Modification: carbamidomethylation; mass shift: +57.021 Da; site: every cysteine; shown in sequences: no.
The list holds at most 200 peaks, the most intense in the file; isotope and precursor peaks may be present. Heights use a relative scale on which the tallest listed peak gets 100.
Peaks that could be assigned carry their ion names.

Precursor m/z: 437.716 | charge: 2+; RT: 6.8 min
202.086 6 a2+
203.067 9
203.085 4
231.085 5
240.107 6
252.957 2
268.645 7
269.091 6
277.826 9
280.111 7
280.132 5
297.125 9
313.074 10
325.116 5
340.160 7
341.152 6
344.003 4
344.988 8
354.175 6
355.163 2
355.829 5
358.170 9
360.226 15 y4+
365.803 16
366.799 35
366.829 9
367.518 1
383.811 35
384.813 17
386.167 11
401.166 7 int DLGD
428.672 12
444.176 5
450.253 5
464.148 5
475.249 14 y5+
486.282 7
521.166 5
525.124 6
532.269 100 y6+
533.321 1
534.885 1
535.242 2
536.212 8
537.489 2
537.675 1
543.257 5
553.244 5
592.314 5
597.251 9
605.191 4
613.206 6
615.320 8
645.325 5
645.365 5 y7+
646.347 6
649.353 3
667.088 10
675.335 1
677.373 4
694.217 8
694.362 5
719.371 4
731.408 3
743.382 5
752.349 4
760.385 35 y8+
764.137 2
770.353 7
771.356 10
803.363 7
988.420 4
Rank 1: NDLGDGGVK
Assignment confidence: near certain, 99%
Share of listed intensity explained: 29% | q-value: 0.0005 | Observed mass: 873.417 Da | Stretches of unproven order: G6-K9

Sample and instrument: Sample species: Bos taurus. Experimental condition: strain: Holstein (donor dams); material: pooled embryos; setting: developed in vivo; time: blastocyst. Protease: trypsin. Spectra from timsTOF Pro.